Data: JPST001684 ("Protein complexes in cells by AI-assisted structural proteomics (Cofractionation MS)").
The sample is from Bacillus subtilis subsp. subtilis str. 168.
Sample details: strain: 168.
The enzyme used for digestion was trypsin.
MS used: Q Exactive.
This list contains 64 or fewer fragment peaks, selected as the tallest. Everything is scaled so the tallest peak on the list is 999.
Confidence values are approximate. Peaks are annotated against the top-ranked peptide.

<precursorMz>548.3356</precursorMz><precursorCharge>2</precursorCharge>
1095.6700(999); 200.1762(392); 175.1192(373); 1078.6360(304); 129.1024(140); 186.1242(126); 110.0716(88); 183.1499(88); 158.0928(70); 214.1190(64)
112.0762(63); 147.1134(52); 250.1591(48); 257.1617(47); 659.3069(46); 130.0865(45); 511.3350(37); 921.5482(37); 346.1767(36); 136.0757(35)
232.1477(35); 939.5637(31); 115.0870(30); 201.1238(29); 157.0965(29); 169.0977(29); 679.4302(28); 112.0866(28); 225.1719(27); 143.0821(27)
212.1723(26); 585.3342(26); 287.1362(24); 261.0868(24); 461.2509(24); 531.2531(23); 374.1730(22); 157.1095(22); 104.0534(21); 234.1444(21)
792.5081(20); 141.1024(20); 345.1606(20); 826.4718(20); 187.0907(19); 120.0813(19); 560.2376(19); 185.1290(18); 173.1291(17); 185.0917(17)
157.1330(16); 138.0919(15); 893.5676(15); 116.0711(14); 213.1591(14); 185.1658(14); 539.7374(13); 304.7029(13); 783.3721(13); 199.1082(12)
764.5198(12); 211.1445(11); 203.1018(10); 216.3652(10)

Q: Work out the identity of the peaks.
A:
- 112.09: imm R-NH3
- 157.11: y1-H2O+
- 158.09: y1-NH3+
- 175.12: y1+
- 287.14: y2-NH3+
- 511.34: b4+
- 585.33: y5+
- 679.43: b6+
- 792.51: b7+
- 826.47: y7+
- 921.55: b8+
- 939.56: y8+
- 1095.67: p+

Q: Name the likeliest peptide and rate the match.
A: RLIQPAIER (very high)

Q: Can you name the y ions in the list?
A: y1, y5, y7 and y8.

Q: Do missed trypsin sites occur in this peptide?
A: 1 altogether: after R1.

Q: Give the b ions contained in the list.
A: b4, b6, b7 and b8.